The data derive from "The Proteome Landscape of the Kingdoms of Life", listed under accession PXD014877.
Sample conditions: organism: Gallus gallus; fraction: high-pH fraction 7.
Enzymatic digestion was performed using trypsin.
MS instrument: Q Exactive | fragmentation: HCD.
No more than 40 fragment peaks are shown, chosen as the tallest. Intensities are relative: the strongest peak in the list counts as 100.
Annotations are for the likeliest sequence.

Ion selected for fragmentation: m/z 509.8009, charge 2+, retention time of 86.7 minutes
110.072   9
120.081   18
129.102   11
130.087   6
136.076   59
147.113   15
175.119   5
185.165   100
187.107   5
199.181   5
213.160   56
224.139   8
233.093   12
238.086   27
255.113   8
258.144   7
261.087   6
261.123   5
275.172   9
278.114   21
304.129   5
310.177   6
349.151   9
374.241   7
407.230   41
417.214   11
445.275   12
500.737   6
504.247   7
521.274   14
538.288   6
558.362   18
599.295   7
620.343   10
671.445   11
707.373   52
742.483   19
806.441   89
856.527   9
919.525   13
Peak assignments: y1 (147.113); y2 (310.177); y3 (407.230); y4 (521.274); y5 (620.343); y6 (707.373); y7 (806.441); y8 (919.525); b2 (213.160); y1-H2O (129.102); y1-NH3 (130.087); y4-NH3 (504.247); a2 (185.165); internal VS (187.107); internal PY (261.123); imm. Y (136.076)
Likeliest peptide: VLVSVNPYK
Reliability: confident
Modifications: none; Error: +1.3 ppm; Intensity explained: 66%; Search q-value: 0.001; Observed mass: 1017.587 Da; Cleavage: one end was not made by the enzyme